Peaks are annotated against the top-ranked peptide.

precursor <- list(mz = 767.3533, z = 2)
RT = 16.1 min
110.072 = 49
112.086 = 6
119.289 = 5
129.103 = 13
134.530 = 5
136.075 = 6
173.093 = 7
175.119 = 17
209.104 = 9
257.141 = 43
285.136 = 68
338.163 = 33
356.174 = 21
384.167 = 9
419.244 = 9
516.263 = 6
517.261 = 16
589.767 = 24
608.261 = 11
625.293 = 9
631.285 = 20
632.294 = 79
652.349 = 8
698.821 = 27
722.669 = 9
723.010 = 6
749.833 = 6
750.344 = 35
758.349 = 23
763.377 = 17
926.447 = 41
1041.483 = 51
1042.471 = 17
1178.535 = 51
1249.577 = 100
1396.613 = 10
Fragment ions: y11 at 1249.577, b2 at 285.136, y9 at 1041.483, y10 at 1178.535, imm. H at 110.072, a2 at 257.141, y8 at 926.447, b3-H2O at 338.163, y12++ at 698.821, y10++ at 589.767, precursor-H2O++ at 758.349, b3 at 356.174, y7 at 763.377, y1 at 175.119, b5 at 608.261, y12 at 1396.613, y11++ at 625.293, y3 at 419.244, internal-AH at 209.104, imm. R-NH3 at 112.086, imm. Y at 136.075
Peptide matches:
- HFAHDYSGAEIMR | 0.99
Mods: none
Formula: C67H96N20O20S
Calculated monoisotopic mass: 1532.6830 Da
Intensity explained: 72%
Bond coverage: 8 of 12
Precursor neutral mass: 1532.692 Da
Cleavage: one end was not made by the enzyme

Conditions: The sample is from Desulfofundulus sp. TPOSR. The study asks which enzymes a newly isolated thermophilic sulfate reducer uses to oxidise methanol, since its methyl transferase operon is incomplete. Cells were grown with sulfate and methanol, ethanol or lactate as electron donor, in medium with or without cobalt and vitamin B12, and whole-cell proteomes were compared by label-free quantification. Experimental condition: strain: TPOSR (DSM 110707); genome: GCF_011393055.1; material: cells; treatment: methanol (20 mM) as electron donor; time: mid-exponential phase. Proteins were proteolysed with trypsin. Measured on Orbitrap Exploris 480 (HCD).